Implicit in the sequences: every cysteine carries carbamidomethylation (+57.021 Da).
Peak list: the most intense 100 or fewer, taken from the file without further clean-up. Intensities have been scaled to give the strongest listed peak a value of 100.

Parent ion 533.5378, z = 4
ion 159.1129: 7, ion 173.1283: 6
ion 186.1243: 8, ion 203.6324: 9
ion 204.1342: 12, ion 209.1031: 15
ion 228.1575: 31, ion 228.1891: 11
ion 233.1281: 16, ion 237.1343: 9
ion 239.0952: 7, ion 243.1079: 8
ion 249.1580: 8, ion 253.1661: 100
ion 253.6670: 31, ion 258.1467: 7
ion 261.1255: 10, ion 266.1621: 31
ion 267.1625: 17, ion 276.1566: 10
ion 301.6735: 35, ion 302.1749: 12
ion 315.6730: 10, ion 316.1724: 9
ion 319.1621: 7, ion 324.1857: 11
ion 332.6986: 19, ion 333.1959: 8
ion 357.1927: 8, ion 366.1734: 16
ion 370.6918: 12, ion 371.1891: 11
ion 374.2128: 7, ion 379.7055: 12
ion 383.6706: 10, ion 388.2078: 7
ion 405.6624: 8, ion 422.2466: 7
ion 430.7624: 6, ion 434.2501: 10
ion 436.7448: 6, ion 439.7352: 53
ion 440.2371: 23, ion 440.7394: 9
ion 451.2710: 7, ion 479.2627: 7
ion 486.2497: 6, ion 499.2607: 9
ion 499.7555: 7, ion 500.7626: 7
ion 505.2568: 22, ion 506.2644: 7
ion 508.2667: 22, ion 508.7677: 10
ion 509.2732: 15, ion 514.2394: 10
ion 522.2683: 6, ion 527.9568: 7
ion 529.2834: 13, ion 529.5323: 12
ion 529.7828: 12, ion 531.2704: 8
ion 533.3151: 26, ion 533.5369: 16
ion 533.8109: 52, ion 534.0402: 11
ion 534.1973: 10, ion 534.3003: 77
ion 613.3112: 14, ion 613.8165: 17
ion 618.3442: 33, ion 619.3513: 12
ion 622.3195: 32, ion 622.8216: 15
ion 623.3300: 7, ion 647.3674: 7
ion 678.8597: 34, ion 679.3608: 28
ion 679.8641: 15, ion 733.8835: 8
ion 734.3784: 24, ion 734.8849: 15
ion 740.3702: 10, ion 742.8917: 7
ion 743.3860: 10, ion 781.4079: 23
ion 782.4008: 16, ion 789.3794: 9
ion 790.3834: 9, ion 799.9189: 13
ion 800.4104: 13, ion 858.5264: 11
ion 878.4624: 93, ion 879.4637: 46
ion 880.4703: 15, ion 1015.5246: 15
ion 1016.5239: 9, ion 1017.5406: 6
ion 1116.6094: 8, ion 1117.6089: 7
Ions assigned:
| m/z | ion |
|---|---|
| 276.1566 | y2 |
| 505.2568 | y4 |
| 618.3442 | y5 |
| 781.4079 | y6 |
| 878.4624 | y7 |
| 439.7352 | y7++ |
| 1015.5246 | y8 |
| 508.2667 | y8++ |
| 622.3195 | y10++ |
| 678.8597 | y11++ |
| 742.8917 | y12++ |
| 799.9189 | y13++ |
| 266.1621 | b2 |
| 434.2501 | b4 |
| 647.3674 | b6 |
| 324.1857 | b6++ |
| 388.2078 | b7++ |
| 1017.5406 | b9 |
| 1116.6094 | b10 |
| 258.1467 | y2-H2O |
| 499.2607 | y8-H2O++ |
| 499.7555 | y8-NH3++ |
| 613.3112 | y10-H2O++ |
| 613.8165 | y10-NH3++ |
| 733.8835 | y12-H2O++ |
| 734.3784 | y12-NH3++ |
| 315.6730 | b6-NH3++ |
| 379.7055 | b7-NH3++ |
| 529.2834 | precursor-NH3++++ |
| 533.5369 | precursor++++ |
| 233.1281 | internal PY-CO |
| 237.1343 | internal VH |
| 243.1079 | internal NQ |
| 261.1255 | internal PY |
| 479.2627 | internal IEVH |
| 506.2644 | internal YLTQ |
| 440.2371 | y7++ isotope |
| 440.7394 | y7++ 2nd isotope |
| 508.7677 | y8++ isotope |
| 529.5323 | precursor-NH3++++ isotope |
| 529.7828 | precursor-NH3++++ 2nd isotope |
| 619.3513 | y5 isotope |
| 622.8216 | y10++ isotope |
| 679.3608 | y11++ isotope |
| 679.8641 | y11++ 2nd isotope |
| 734.8849 | y12-NH3++ isotope |
| 879.4637 | y7 isotope |
| 880.4703 | y7 2nd isotope |
| 1016.5239 | y8 isotope |
| 1117.6089 | b10 isotope |
Assignment: HKPAVNQIEVHPYLTQEK
How sure: secure, 99%
Other candidates: nothing close
Cleavages seen: 13 of 17; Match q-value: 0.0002; Measured neutral mass: 2130.122 Da; Order taken from the database: H1-K2, P3-A4, T15-Q16, E17-K18

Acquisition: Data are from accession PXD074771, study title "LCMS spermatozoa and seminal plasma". This one is from Equus caballus. Sample details: material: spermatozoa (semen pellet). The digestion used trypsin. The mass spectrometer used was Q Exactive HF, with HCD as the fragmentation method.